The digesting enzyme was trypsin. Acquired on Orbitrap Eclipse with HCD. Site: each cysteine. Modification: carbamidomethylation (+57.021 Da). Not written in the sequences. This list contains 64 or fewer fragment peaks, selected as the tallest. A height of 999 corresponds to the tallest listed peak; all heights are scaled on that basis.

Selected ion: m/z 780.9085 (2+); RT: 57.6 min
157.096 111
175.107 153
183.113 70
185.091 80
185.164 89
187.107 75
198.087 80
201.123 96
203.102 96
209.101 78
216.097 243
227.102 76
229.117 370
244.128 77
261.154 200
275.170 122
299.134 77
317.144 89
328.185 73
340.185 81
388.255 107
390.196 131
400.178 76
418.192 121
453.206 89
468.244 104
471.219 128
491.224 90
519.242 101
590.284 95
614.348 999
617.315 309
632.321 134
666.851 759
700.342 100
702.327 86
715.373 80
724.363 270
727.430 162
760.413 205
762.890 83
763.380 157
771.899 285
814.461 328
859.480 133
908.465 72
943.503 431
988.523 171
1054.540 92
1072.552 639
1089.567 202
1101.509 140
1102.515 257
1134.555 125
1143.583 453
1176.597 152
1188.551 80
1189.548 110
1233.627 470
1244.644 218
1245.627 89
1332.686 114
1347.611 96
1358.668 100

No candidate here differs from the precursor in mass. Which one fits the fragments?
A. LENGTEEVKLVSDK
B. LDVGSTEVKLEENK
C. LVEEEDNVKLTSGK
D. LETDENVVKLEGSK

Best fit: B
b and y ions matched: 1 for A, 17 for B, 1 for C and 1 for D.

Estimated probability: 99%
Matched peaks: 157.096 = int. VG, 201.123 = a2, 229.117 = b2, 244.128 = y2-NH3, 261.154 = y2, 328.185 = b3, 390.196 = y3, 519.242 = y4, 617.315 = y11^2, 632.321 = y5, 666.851 = y12^2, 702.327 = b7, 724.363 = y13^2, 760.413 = y6, 771.899 = precursor-H2O^2, 859.480 = y7, 988.523 = y8, 1072.552 = y9-NH3, 1089.567 = y9, 1176.597 = y10, 1233.627 = y11, 1332.686 = y12
Likely also present: TTNTAEESLPEIQK [z=2] - 203.102 = b2, 275.170 = y2, 317.144 = b3, 388.255 = y3, 418.192 = b4, 614.348 = y5, 727.430 = y6, 814.461 = y7, 943.503 = y8, 1143.583 = y10, 1358.668 = y12